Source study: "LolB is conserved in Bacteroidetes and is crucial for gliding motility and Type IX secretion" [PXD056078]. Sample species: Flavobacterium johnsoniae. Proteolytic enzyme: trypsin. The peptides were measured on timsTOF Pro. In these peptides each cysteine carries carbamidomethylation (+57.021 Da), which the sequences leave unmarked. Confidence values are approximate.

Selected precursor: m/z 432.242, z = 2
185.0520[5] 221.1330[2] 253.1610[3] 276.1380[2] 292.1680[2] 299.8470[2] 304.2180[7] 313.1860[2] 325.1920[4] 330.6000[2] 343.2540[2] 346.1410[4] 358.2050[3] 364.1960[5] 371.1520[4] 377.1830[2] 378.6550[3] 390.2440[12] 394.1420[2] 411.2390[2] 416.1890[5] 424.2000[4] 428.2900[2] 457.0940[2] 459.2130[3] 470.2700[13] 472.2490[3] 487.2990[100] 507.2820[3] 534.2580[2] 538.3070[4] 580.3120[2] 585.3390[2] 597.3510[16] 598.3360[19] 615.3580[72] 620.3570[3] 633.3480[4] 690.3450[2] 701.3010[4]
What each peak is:
390.2440  y3 +SKR
487.2990  y4 +P
615.3580  y5 +Q
377.1830  b3 +TFQ
470.2700  y4-NH3
597.3510  y5-H2O
598.3360  y5-NH3
313.1860  PSK internal
Interpretation: TFQPSKR [95%]
Matched intensity: 71%; Backbone bonds with an ion: 3 of 6; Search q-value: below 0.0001; Protein: Large ribosomal subunit protein bL34 (rpmH, A0A1B2U1E7); Stretches of unproven order: T1-F2, S5-R7